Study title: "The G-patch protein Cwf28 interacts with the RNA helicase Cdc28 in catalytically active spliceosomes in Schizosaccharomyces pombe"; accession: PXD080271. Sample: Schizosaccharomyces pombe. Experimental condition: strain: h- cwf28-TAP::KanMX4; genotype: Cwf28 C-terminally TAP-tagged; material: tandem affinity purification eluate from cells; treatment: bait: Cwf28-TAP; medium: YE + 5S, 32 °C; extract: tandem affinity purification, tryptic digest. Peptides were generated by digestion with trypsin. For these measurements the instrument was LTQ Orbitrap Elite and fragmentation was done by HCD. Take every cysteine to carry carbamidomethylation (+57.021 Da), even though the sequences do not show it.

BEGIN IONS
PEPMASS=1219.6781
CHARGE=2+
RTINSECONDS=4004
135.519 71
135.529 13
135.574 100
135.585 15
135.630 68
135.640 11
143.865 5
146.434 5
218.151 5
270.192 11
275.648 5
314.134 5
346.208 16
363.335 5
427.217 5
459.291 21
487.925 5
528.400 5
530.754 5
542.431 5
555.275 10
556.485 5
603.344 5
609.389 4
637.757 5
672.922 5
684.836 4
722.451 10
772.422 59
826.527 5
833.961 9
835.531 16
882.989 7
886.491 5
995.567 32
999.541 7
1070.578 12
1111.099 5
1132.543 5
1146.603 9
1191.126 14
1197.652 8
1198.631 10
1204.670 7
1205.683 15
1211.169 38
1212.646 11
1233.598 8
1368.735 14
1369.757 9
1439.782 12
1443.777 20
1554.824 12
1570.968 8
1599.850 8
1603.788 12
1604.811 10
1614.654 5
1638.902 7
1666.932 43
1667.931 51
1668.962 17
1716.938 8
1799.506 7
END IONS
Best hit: RIPEIILCPIYANLPSELQAK
Confidence: firm
Elemental formula: C111H184N28O31S | Monoisotopic mass: 2437.3403 Da | Explained intensity: 45% | Bonds covered: 12 of 20 | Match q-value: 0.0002 | Protein: Pre-mRNA-splicing factor ATP-dependent RNA helicase-like protein cdc28 (cdc28, Q10752) | Location: 657-677 | Taxon: Schizosaccharomyces pombe | Measured neutral mass: 2437.342 Da | Order taken from the database: R1-I2, P3-I6, P9-I10, N13-L14, P15-E17
Ions assigned: 218.151 y2+, 346.208 y3+, 459.291 y4+, 772.422 y7+, 999.541 y9+, 1070.578 y10+, 1443.777 y13+, 1603.788 y14+, 270.192 b2+, 722.451 b6+, 835.531 b7+, 995.567 b8+, 1205.683 b10+, 603.344 b10++, 1439.782 b12+, 1666.932 b14+, 833.961 b14++, 1111.099 b19++, 1146.603 b20++, 1211.169 prec-NH3++, 314.134 int PSE, 427.217 int LPSE, 555.275 int PSELQ, 1667.931 b14+ isotope